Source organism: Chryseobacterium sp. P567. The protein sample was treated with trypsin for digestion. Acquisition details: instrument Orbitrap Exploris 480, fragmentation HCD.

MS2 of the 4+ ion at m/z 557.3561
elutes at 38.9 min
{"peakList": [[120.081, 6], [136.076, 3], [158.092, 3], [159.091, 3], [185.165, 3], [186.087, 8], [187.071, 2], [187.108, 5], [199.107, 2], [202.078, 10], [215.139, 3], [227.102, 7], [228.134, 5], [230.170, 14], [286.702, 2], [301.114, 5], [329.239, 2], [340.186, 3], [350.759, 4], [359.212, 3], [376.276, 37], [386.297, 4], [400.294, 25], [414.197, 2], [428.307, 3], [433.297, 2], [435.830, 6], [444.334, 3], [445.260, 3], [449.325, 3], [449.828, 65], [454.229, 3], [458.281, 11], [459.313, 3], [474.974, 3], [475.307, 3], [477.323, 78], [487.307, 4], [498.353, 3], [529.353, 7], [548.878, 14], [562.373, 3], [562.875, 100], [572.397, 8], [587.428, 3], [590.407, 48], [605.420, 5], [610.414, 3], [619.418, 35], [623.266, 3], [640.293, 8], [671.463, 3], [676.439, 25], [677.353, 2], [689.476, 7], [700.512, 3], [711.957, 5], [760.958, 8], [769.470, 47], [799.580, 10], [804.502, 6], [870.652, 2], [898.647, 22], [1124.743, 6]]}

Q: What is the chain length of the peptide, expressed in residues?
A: It contains 14 residues.

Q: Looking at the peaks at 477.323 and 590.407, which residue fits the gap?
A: Measured gap 113.084 versus residue mass 113.084: a match to leucine or isoleucine (L/I).

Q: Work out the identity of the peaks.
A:
y1 +K[TMT6plex]	376.276
y2 +T	477.323
y3 +L	590.407
y4 +V	689.476
y5 +D	804.502
b1 +[TMT6plex]-K[TMT6plex]	587.428
b2 +L	700.512
b2++	350.759
b3 +V	799.580
b3++	400.294
b4 +V	898.647
b4++	449.828
b5++ +P	498.353
b6 +E	1124.743
b6++	562.875
b7++ +I	619.418
b8++ +N	676.439
b9++ +A	711.957
b10++ +D	769.470
y2-H2O	459.313
y3-H2O	572.397
y3-H2O++	286.702
y4-H2O	671.463
b7-H2O++	610.414
b10-NH3++	760.958
a4	870.652
int. NA-CO	158.092
int. NA	186.087
int. AD	187.071
int. PE-CO	199.107
int. LT	215.139
int. PE	227.102
int. IN	228.134
int. NAD	301.114
int. PEI	340.186
int. INAD	414.197
int. PEIN	454.229
int. PEINAD	640.293
tag ion	230.170

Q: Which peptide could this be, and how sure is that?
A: [TMT6plex]-K[TMT6plex]LVVPEINADVLTK[TMT6plex]
Reliability: 99%
Not ruled out: none in contention

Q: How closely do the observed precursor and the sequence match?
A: Expected m/z 557.3565; deviation -0.6 ppm.

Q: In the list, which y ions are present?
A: y1, y2, y3, y4 and y5.